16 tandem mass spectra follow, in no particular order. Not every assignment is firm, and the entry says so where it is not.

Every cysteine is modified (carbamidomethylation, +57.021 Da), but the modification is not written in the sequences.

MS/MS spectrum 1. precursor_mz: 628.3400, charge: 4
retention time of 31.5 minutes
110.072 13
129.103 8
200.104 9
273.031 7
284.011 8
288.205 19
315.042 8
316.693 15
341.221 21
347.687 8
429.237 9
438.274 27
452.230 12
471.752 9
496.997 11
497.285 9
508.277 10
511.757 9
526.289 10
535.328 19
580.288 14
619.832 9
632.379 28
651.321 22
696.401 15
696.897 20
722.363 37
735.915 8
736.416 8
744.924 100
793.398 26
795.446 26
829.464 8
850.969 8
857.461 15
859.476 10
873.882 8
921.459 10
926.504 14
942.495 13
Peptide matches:
1) GGSHLQAAAQTPPRPGPPSAPPPPPK: 90%
Elemental formula: C112H176N34O32 | Bond coverage: 12 of 25 | Stretches of unproven order: G1-L5, P13-A20, P24-K26
Explained peaks: y3 = 341.221, y4 = 438.274, y5 = 535.328, y6 = 632.379, y6++ = 316.693, y14++ = 696.401, y15++ = 744.924, y16++ = 795.446, y17++ = 859.476, b5 = 452.230, b6 = 580.288, b7 = 651.321, b8 = 722.363, b9 = 793.398, b10 = 921.459, b11++ = 511.757, y1-H2O = 129.103, y15-H2O++ = 735.915, y15-NH3++ = 736.416, y17-NH3++ = 850.969, int(QA) = 200.104, imm. H = 110.072, y14++ isotope = 696.897

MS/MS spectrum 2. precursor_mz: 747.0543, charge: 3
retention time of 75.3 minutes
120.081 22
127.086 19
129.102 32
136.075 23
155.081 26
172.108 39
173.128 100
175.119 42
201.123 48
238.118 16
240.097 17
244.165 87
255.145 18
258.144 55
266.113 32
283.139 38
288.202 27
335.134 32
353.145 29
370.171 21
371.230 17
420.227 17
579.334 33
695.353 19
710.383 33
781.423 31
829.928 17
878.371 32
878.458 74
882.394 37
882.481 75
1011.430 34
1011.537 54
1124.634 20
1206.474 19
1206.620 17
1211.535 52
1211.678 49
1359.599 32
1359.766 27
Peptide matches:
1) (carb)-QVALTSKQQSLETAMSFVAR as its M+1 isotope: 25%
2) (carb)-Q(deam)VALTSKQQSLETAMSFVAR: 10%
3) (carb)-QVALTSKQ(deam)QSLETAMSFVAR: 5%
4) VLNVSFAFELM(ox)QDGGLEKPK as its M+1 isotope: 5%
5) something else: 55%
Explained peaks (first sequence): y1 = 175.119, y5 = 579.334, b8-NH3 = 882.481, imm. F = 120.081

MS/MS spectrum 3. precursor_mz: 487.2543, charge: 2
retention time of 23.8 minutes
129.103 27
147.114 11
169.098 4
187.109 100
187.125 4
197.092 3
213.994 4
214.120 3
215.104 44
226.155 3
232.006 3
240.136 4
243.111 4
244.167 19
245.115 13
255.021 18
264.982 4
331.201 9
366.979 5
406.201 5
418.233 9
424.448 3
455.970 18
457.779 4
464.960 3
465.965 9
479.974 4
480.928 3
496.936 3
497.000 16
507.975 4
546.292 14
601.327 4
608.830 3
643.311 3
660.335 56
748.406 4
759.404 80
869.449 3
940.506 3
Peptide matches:
1) DVVNQSSPK: 99%
Elemental formula: C40H68N12O16 | Bond coverage: 7 of 8 | Stretches of unproven order: D1-V2
Explained peaks: y1 = 147.114, y2 = 244.167, y3 = 331.201, y4 = 418.233, y5 = 546.292, y6 = 660.335, y7 = 759.404, b2 = 215.104, b6 = 643.311, y1-H2O = 129.103, y2-H2O = 226.155, b2-H2O = 197.092, a2 = 187.109, int(VN) = 214.120, int(NQ) = 243.111

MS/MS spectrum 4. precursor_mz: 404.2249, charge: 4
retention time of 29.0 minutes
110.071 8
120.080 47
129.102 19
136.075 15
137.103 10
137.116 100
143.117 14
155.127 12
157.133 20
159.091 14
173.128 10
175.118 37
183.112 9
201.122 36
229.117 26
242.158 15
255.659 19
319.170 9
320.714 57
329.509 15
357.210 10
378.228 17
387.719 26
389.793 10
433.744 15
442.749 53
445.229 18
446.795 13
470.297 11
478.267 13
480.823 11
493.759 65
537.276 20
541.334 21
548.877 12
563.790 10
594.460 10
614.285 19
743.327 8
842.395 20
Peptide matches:
1) KEVLASPDRLWGSR: 99%
Elemental formula: C71H116N22O21 | Bond coverage: 8 of 13 | Stretches of unproven order: K1-V3, R9-W11, G12-S13
Explained peaks: y1 = 175.118, y3 = 319.170, y6++ = 387.719, y7++ = 445.229, y8++ = 493.759, y8+++ = 329.509, y9++ = 537.276, b3 = 357.210, b4 = 470.297, b5 = 541.334, y10-H2O++ = 563.790, imm. W = 159.091

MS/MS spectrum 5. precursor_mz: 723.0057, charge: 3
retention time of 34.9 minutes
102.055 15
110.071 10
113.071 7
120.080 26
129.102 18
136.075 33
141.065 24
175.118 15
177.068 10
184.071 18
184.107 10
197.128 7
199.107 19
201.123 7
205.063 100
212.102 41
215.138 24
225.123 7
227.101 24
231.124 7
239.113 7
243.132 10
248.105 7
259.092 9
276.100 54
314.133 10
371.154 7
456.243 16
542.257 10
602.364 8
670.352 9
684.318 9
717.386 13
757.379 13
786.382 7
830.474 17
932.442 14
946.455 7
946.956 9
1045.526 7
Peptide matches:
1) M(ox)GAPESGLAEYLFDKHTLGD: 90%
Elemental formula: C95H143N23O33S | Bond coverage: 6 of 19 | Stretches of unproven order: M1-G2, P4-Y11, F13-D14, H16-D20
Explained peaks: y5 = 542.257, y6 = 670.352, y8 = 932.442, y9 = 1045.526, y17++ = 946.455, b2 = 205.063, b3 = 276.100, b2-CH4SO = 141.065, b3-CH4SO = 212.102, a2 = 177.068, a3 = 248.105, int(TL-H2O) = 197.128, int(PE-CO) = 199.107, int(TL) = 215.138, int(PE) = 227.101, int(HT) = 239.113, int(PES) = 314.133, int(PESG) = 371.154, imm. E = 102.055, imm. H = 110.071, imm. F = 120.080, imm. Y = 136.075, y17++ isotope = 946.956

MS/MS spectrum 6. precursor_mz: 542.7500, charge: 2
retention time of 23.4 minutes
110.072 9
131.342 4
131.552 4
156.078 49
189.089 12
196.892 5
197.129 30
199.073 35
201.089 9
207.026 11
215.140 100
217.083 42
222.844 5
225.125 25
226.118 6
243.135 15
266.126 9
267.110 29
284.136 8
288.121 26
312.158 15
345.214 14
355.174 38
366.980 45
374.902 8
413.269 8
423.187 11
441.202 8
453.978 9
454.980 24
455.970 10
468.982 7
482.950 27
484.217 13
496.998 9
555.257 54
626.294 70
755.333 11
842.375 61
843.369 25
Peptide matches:
1) ELSEAAEAQH: 99%
Elemental formula: C44H69N13O19 | Bond coverage: 8 of 9 | Stretches of unproven order: E1-L2
Explained peaks: y1 = 156.078, y2 = 284.136, y3 = 355.174, y4 = 484.217, y5 = 555.257, y6 = 626.294, y7 = 755.333, y8 = 842.375, b2 = 243.135, y2-H2O = 266.126, y2-NH3 = 267.110, b2-H2O = 225.125, b3-H2O = 312.158, b4-H2O = 441.202, a2 = 215.140, int(SE-CO) = 189.089, int(SE-H2O) = 199.073, int(EA) = 201.089, int(SE) = 217.083, int(SEA) = 288.121, imm. H = 110.072

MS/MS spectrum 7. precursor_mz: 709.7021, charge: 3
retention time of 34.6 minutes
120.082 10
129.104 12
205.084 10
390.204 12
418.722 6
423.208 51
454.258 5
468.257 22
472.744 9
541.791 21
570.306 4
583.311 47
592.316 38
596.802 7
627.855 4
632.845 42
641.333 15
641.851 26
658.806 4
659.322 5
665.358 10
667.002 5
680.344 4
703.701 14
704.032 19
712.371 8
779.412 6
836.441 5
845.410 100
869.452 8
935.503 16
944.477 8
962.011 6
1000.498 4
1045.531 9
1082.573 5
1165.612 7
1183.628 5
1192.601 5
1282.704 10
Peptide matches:
1) KEGHEVVGVFTVPDKDGKAD: 90%
Elemental formula: C93H147N25O32 | Bond coverage: 10 of 19 | Stretches of unproven order: E2-V6, P13-D16, G17-K18, A19-D20
Explained peaks: y2 = 205.084, y4 = 390.204, y8 = 845.410, y8++ = 423.208, y9 = 944.477, y9++ = 472.744, y10 = 1045.531, y11 = 1192.601, y11++ = 596.802, y19+++ = 667.002, b6 = 680.344, b7 = 779.412, b8 = 836.441, b8++ = 418.722, b9 = 935.503, b9++ = 468.257, b10 = 1082.573, b10++ = 541.791, b11 = 1183.628, b11++ = 592.316, b12 = 1282.704, b12++ = 641.851, b16++ = 869.452, b18++ = 962.011, b11-H2O = 1165.612, b11-H2O++ = 583.311, b12-H2O++ = 632.845, precursor-H2O+++ = 703.701, precursor-NH3+++ = 704.032, int(PDKDGK) = 641.333, imm. F = 120.082

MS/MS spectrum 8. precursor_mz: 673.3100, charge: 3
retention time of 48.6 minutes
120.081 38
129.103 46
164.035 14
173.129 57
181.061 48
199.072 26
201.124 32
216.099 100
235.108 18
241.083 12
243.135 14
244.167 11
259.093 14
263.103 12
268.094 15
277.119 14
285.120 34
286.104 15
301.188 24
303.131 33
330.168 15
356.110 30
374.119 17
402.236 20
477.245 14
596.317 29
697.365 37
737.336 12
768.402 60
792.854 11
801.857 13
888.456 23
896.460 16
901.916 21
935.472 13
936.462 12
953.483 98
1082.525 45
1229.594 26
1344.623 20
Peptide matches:
1) SQSLEEDFEGQATHTGPKG: 99%
Elemental formula: C84H128N24O34 | Bond coverage: 13 of 18 | Stretches of unproven order: S1-Q2, H14-G16, P17-G19
Explained peaks: y3 = 301.188, y6 = 596.317, y7 = 697.365, y8 = 768.402, y9 = 896.460, y10 = 953.483, y10++ = 477.245, y11 = 1082.525, y12 = 1229.594, y13 = 1344.623, y14++ = 737.336, y15++ = 801.857, y17++ = 901.916, b2 = 216.099, b3 = 303.131, y10-H2O = 935.472, y10-NH3 = 936.462, y15-H2O++ = 792.854, b2-NH3 = 199.072, b3-H2O = 285.120, b3-NH3 = 286.104, int(SL-CO) = 173.129, int(SL) = 201.124, int(DF-CO) = 235.108, int(EE-H2O) = 241.083, int(LE) = 243.135, int(EE) = 259.093, int(DF) = 263.103, int(FE) = 277.119, int(SLE) = 330.168, int(EED-H2O) = 356.110, int(EED) = 374.119, imm. F = 120.081

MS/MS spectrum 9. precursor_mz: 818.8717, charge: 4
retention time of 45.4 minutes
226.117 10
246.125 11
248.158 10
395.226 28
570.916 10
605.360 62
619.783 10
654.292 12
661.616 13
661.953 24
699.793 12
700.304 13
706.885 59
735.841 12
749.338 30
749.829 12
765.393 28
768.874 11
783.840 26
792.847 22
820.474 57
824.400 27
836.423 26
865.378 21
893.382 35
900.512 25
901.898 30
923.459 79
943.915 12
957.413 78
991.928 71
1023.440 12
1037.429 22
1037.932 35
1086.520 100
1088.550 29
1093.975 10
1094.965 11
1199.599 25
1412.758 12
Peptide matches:
1) TGLGHRSDHYNCVSSGGQCLYSACPIFTK: 99%
Elemental formula: C138H210N42O45S3 | Bond coverage: 15 of 28 | Stretches of unproven order: T1-D8, H9-N11, S15-G17, P25-I26, T28-K29
Explained peaks: y2 = 248.158, y3 = 395.226, y5 = 605.360, y6 = 765.393, y7 = 836.423, y8 = 923.459, y9 = 1086.520, y10 = 1199.599, b8 = 824.400, b11++ = 619.783, b12++ = 699.793, b13++ = 749.338, b14++ = 792.847, b17++ = 893.382, b18++ = 957.413, b19++ = 1037.429, b20++ = 1093.975, y12-NH3++ = 735.841, b14-H2O++ = 783.840, b19++ isotope = 1037.932

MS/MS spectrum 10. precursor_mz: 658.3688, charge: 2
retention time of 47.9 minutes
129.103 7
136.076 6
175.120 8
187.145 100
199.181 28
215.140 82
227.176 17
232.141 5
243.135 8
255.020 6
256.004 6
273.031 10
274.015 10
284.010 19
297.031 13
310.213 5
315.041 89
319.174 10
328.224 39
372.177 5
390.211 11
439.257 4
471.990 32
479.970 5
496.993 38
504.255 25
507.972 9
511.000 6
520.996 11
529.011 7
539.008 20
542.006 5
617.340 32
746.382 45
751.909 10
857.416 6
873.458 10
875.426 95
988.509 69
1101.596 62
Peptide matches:
1) TILLEELNASGR: 99%
Elemental formula: C56H98N16O20 | Bond coverage: 10 of 11 | Stretches of unproven order: T1-I2
Explained peaks: y1 = 175.120, y2 = 232.141, y3 = 319.174, y4 = 390.211, y5 = 504.255, y6 = 617.340, y7 = 746.382, y8 = 875.426, y9 = 988.509, y10 = 1101.596, b2 = 215.140, b3 = 328.224, y8-H2O = 857.416, b3-H2O = 310.213, a2 = 187.145, int(IL-CO) = 199.181, int(IL) = 227.176, int(LE) = 243.135, int(LEE) = 372.177

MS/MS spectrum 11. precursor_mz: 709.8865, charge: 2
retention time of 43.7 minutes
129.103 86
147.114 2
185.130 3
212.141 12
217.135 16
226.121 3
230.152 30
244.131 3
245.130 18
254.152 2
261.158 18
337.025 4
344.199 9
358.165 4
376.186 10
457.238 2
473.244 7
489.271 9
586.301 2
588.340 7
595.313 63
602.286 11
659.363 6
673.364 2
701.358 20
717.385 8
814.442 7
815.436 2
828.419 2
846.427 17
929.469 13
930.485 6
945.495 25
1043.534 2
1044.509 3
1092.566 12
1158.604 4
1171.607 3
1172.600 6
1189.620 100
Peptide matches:
1) TKPFVEEVIDNK: 99%
Elemental formula: C64H103N15O21 | Bond coverage: 11 of 11 | Stretches of unproven order: none
Explained peaks: y1 = 147.114, y2 = 261.158, y3 = 376.186, y4 = 489.271, y5 = 588.340, y6 = 717.385, y7 = 846.427, y8 = 945.495, y9 = 1092.566, y10 = 1189.620, y10++ = 595.313, y11++ = 659.363, b2 = 230.152, b10 = 1158.604, y1-H2O = 129.103, y2-NH3 = 244.131, y7-H2O = 828.419, y10-H2O = 1171.607, y10-NH3 = 1172.600, b2-H2O = 212.141, b8-NH3++ = 457.238, int(PF-CO) = 217.135, int(PF) = 245.130, int(PFV) = 344.199, int(VEE) = 358.165, int(PFVE) = 473.244, int(PFVEE) = 602.286, int(PFVEEV) = 701.358

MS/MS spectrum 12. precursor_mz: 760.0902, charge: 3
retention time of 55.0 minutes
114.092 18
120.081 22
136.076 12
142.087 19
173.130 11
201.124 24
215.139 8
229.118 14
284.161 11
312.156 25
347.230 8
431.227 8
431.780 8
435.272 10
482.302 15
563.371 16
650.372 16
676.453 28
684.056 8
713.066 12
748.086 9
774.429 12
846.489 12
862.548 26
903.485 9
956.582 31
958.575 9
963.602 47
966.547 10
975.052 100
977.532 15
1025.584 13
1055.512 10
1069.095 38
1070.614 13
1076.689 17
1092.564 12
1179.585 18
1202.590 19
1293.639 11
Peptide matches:
1) (ac)-VSTPENRQTFITSVIKFLR: 99%
Elemental formula: C103H168N28O30 | Bond coverage: 10 of 18 | Stretches of unproven order: P4-T9, S13-V14, F17-R19
Explained peaks: y3 = 435.272, y4 = 563.371, y5 = 676.453, y7 = 862.548, y7++ = 431.780, y8 = 963.602, y8++ = 482.302, y9 = 1076.689, y16++ = 975.052, y16+++ = 650.372, y17++ = 1025.584, y17+++ = 684.056, y18++ = 1069.095, y18+++ = 713.066, b1 = 142.087, b2 = 229.118, b9 = 1055.512, b10 = 1202.590, y16-NH3++ = 966.547, b3-H2O = 312.156, a1 = 114.092, a2 = 201.124, int(IT) = 215.139, imm. F = 120.081

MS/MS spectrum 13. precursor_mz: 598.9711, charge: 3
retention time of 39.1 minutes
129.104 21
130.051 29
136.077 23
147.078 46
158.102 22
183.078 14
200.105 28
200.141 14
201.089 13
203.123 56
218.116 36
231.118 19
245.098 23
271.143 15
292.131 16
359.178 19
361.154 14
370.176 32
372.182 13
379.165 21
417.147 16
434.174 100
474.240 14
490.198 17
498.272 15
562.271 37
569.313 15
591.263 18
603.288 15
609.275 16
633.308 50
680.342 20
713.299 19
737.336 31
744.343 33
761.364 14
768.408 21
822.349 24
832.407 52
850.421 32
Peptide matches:
1) MVQSYQLLAQAKPM(ox)GN: 99%
Elemental formula: C77H127N21O24S2 | Bond coverage: 10 of 15 | Stretches of unproven order: M1-V2, S4-Y5, P13-N16
Explained peaks: y4 = 434.174, y5 = 562.271, y6 = 633.308, y7 = 761.364, y8 = 832.407, b2 = 231.118, b3 = 359.178, b5 = 609.275, b6 = 737.336, b7 = 850.421, y4-CH4SO = 370.176, y4-NH3 = 417.147, y5-CH4SO = 498.272, y6-CH4SO = 569.313, y7-NH3 = 744.343, y8-CH4SO = 768.408, b5-H2O = 591.263, a2 = 203.123, int(AQ) = 200.105, int(AK) = 200.141, int(PM(ox)) = 245.098, int(AQA) = 271.143, int(YQ) = 292.131, int(QSY-H2O) = 361.154, int(QSY) = 379.165, imm. Y = 136.077

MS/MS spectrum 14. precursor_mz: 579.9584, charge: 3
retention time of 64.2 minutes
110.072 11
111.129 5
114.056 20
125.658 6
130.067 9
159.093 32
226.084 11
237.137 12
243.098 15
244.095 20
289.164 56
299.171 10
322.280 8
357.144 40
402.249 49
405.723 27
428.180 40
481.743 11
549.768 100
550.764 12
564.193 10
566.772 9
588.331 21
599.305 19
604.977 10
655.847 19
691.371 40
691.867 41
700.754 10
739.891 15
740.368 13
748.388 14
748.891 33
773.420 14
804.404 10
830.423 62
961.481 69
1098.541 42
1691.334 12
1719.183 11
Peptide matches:
1) (ac)-AENAIVHMGGQWLGGR: 99%
Elemental formula: C75H116N24O22S | Bond coverage: 12 of 15 | Stretches of unproven order: G10-Q11, G14-R16
Explained peaks: y3 = 289.164, y4 = 402.249, y5 = 588.331, y7 = 773.420, y8 = 830.423, y9 = 961.481, y10 = 1098.541, y10++ = 549.768, y11++ = 599.305, y12++ = 655.847, y13++ = 691.371, y14++ = 748.388, b1 = 114.056, b2 = 243.098, b3 = 357.144, b4 = 428.180, y15-NH3++ = 804.404, b11-H2O++ = 566.772, int(EN-H2O) = 226.084, int(VH) = 237.137, int(EN) = 244.095, int(NAI) = 299.171, imm. H = 110.072, imm. W = 159.093, y13++ isotope = 691.867

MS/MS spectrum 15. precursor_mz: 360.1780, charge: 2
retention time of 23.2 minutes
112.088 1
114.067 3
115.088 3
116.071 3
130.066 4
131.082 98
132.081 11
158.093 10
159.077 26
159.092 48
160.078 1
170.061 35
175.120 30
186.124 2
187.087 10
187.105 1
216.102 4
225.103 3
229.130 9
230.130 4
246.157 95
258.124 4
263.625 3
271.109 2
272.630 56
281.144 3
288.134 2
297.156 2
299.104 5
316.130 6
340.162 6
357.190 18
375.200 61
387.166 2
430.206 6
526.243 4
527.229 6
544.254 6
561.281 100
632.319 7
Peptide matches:
1) SAWEAR: 99%
Elemental formula: C31H46N10O10 | Bond coverage: 5 of 5 | Stretches of unproven order: none
Explained peaks: y1 = 175.120, y2 = 246.157, y3 = 375.200, y4 = 561.281, y4++ = 281.144, y5 = 632.319, b2 = 159.077, y1-NH3 = 158.093, y2-NH3 = 229.130, y3-H2O = 357.190, y4-NH3 = 544.254, y4-NH3++ = 272.630, b5-H2O = 527.229, a2 = 131.082, int(AW-CO) = 230.130, int(AW) = 258.124, int(WE-CO) = 288.134, int(WE) = 316.130, int(AWE) = 387.166, imm. R-NH3 = 112.088, imm. W = 159.092

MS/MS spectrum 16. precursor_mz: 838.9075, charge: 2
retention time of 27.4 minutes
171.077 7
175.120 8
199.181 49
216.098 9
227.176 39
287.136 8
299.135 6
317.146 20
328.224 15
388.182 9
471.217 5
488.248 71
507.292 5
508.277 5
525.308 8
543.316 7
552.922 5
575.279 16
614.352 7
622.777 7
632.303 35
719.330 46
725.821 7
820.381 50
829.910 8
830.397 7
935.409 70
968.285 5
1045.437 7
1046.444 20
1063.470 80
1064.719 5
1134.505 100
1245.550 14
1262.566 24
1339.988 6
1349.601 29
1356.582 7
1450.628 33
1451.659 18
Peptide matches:
1) LLTSQAQDTSGSPSER: 99%
Elemental formula: C67H113N21O29 | Bond coverage: 12 of 15 | Stretches of unproven order: P13-E15
Explained peaks: y1 = 175.120, y4 = 488.248, y5 = 575.279, y6 = 632.303, y7 = 719.330, y8 = 820.381, y9 = 935.409, y10 = 1063.470, y11 = 1134.505, y12 = 1262.566, y13 = 1349.601, y14++ = 725.821, b2 = 227.176, b3 = 328.224, b5 = 543.316, b6 = 614.352, y2-NH3 = 287.136, y4-NH3 = 471.217, y10-NH3 = 1046.444, y12-NH3 = 1245.550, y12-H2O++ = 622.777, b5-H2O = 525.308, a2 = 199.181, precursor-H2O++ = 829.910, precursor-NH3++ = 830.397, int(SQ) = 216.098, int(TSQ-H2O) = 299.135, int(TSQ) = 317.146, int(TSQA) = 388.182

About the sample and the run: The sample was sourced from Homo sapiens. Fragmentation mode: HCD.